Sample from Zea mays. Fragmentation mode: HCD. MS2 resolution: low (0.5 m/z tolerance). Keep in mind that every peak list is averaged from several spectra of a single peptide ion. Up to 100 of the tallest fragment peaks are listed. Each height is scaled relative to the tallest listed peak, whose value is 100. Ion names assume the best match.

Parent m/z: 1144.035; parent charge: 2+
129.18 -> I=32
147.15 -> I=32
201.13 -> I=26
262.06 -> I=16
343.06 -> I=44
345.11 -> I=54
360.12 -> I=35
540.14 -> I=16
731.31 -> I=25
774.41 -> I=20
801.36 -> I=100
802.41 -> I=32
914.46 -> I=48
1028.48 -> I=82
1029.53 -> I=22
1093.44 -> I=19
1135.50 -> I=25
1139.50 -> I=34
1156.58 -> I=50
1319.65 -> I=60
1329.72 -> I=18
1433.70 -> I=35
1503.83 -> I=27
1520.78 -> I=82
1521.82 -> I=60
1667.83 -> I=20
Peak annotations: 147.15 y1, 345.11 y3, 801.36 y7, 914.46 y8, 1028.48 y9, 1156.58 y10, 1319.65 y11, 1433.70 y12, 1520.78 y13, 1667.83 y14, 129.18 y1-H2O, 1503.83 y13-NH3, 360.12 b3-NH3, 802.41 y7 isotope, 1029.53 y9 isotope, 1521.82 y13 isotope
Sequence: NYVENFSNYQNLAEQQTPK, 99%
Formula: C100H147N27O35 | Monoisotopic mass: 2286.0553 Da | Share of listed intensity explained: 76% | Bond coverage: 10 of 18 | Residues the ladder does not order: N1-N5, A13-Q16, T17-P18